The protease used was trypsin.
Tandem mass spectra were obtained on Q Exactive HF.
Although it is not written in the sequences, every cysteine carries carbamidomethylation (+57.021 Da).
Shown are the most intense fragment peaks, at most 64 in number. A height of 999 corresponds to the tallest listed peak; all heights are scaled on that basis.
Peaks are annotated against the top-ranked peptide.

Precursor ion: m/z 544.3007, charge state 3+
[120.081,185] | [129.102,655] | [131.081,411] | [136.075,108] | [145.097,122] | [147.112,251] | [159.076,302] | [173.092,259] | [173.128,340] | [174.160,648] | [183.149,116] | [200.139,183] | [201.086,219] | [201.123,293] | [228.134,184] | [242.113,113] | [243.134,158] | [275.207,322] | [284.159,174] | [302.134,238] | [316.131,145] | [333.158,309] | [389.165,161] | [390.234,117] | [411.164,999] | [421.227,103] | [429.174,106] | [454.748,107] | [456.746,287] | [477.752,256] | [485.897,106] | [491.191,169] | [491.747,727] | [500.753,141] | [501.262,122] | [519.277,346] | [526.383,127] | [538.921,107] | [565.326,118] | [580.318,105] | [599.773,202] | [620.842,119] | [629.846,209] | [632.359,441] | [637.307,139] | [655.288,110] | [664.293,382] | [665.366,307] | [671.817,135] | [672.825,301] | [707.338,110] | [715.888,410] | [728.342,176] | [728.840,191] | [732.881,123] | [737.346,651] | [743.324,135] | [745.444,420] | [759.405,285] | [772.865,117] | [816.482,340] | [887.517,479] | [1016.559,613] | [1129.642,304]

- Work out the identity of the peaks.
  y1-H2O = 129.102; y1 = 147.112; a2 = 173.128; b2 = 201.123; y2 = 275.207; b3-H2O = 284.159; internal TAE = 302.134; internal STAE = 389.165; y3 = 390.234; y4-H2O = 501.262; y4 = 519.277; y10(2+) = 565.326; y11-H2O(2+) = 620.842; y11(2+) = 629.846; y5 = 632.359; y12(2+) = 665.366; y13(2+) = 715.888; y6 = 745.444; y14(2+) = 759.405; y7 = 816.482; y8 = 887.517; y9 = 1016.559; y10 = 1129.642

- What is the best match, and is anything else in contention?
  LSTAEIEAALIEDKK (confidence 0.99)

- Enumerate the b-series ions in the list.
  b2.

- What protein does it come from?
  Acetyl-coenzyme A synthetase 2 (ACS2, Q8NJN3), residues 544 to 558.